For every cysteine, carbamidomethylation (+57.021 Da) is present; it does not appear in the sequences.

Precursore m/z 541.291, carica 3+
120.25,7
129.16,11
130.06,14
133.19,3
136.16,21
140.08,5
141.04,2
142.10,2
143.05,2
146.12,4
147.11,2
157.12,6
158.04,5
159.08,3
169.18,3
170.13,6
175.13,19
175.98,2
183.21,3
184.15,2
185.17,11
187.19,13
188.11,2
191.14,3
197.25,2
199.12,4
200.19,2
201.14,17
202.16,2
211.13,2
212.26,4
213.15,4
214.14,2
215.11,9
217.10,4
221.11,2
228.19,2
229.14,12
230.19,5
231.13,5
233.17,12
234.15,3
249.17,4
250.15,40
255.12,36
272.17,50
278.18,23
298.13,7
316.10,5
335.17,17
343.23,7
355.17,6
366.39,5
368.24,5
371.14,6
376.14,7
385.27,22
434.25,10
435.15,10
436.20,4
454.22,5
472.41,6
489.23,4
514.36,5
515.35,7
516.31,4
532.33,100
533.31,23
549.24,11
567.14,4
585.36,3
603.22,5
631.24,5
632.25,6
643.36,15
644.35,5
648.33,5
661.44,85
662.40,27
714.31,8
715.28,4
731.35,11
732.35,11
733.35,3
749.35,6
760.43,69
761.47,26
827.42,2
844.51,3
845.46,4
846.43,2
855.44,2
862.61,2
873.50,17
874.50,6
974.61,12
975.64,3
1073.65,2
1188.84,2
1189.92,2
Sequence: NYGVDVTIVEFLPR
Reliability: 99%
Not ruled out: none
Elemental formula: C75H116N18O22 | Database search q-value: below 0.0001 | Observed mass: 1620.851 Da | Residues the ladder does not order: N1-Y2
Assignments: 136.16 is immonium Y, 157.12 is y1-H2O, 175.13 is y1, 250.15 is a2, 255.12 is y2-NH3, 272.17 is y2, 278.18 is b2, 335.17 is b3, 368.24 is y3-NH3, 385.27 is y3, 434.25 is b4, 514.36 is y4-H2O, 515.35 is y4-NH3, 532.33 is y4, 533.31 is y4 isotope, 549.24 is b5, 631.24 is b6-NH3, 643.36 is y5-H2O, 648.33 is b6, 661.44 is y5, 662.40 is y5 isotope, 731.35 is b7-H2O, 732.35 is b7-NH3, 733.35 is b7-NH3 isotope, 749.35 is b7, 760.43 is y6, 761.47 is y6 isotope, 845.46 is b8-NH3, 846.43 is b8-NH3 isotope, 873.50 is y7, 874.50 is y7 isotope, 974.61 is y8, 975.64 is y8 isotope, 1073.65 is y9

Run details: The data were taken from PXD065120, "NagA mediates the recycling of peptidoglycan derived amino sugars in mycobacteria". Source species: Mycolicibacterium smegmatis. Conditions of this sample: material: whole cells; medium: Middlebrook 7H9; time: mid-exponential phase (OD600 0.8); genotype: nagA deletion mutant. The peptides result from digestion with trypsin. Data acquired on Orbitrap Fusion. Low-resolution MS/MS; allow 0.5 m/z on fragment masses.